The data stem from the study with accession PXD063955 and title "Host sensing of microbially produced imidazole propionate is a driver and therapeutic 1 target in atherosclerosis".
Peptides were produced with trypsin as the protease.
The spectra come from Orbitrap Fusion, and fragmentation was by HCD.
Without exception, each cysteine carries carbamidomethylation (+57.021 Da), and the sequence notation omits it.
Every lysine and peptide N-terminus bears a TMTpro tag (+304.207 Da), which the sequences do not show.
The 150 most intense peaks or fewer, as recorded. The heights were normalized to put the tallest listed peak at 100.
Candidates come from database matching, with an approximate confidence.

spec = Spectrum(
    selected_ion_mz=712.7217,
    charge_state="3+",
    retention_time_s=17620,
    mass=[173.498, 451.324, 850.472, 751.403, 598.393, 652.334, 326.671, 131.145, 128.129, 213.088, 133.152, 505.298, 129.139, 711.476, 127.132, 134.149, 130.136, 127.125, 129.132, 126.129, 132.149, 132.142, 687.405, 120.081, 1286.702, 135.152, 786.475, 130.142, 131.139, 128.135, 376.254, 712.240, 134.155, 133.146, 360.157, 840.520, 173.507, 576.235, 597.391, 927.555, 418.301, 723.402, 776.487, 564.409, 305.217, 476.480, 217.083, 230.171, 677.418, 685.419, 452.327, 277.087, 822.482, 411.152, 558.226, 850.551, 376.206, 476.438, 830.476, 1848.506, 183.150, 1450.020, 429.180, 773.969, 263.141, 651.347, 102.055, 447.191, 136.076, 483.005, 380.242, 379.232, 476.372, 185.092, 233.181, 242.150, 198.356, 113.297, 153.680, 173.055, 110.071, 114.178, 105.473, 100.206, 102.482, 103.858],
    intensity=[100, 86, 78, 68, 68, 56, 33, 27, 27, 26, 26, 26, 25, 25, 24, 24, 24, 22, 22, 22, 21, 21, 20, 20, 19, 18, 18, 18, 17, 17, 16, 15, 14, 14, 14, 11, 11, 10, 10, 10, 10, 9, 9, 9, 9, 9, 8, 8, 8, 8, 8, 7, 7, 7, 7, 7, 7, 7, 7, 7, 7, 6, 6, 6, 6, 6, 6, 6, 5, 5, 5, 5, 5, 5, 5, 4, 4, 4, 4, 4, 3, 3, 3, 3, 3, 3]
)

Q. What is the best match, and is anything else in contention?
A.
1. AEM(+15.99)VVPDFSELFK (confident, 99%)

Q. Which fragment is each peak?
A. [(451.324, "y1"), (850.472, "b5"), (751.403, "b4"), (598.393, "y2"), (652.334, "b3"), (131.145, "reporter ion"), (128.129, "reporter ion"), (213.088, "PD internal"), (133.152, "reporter ion"), (505.298, "b2"), (129.139, "reporter ion"), (127.132, "reporter ion"), (134.149, "reporter ion"), (130.136, "reporter ion"), (127.125, "reporter ion"), (129.132, "reporter ion"), (126.129, "reporter ion"), (132.149, "reporter ion"), (132.142, "reporter ion"), (687.405, "b4-64"), (120.081, "imm. F"), (1286.702, "y8"), (135.152, "reporter ion"), (786.475, "b5-64"), (130.142, "reporter ion"), (131.139, "reporter ion"), (128.135, "reporter ion"), (376.254, "b1"), (134.155, "reporter ion"), (133.146, "reporter ion"), (360.157, "PDF internal"), (840.520, "y4"), (576.235, "PDFSE internal"), (927.555, "y5"), (305.217, "tag ion"), (217.083, "SE internal"), (452.327, "y1 iso1"), (277.087, "EM(+15.99) internal"), (822.482, "a5"), (102.055, "imm. E"), (447.191, "PDFS internal"), (185.092, "PD-28 internal")]

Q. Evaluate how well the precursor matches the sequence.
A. m/z (calc) = 712.7229; error = -1.7 ppm.

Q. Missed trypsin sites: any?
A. Missed cleavages: none.

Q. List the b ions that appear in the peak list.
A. b1, b2, b3, b4 and b5.

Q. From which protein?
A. Endoplasmic reticulum transmembrane helix translocase (Atp13a1, Q9EPE9), residues 224 to 236; number of other genes with the same peptide: 1.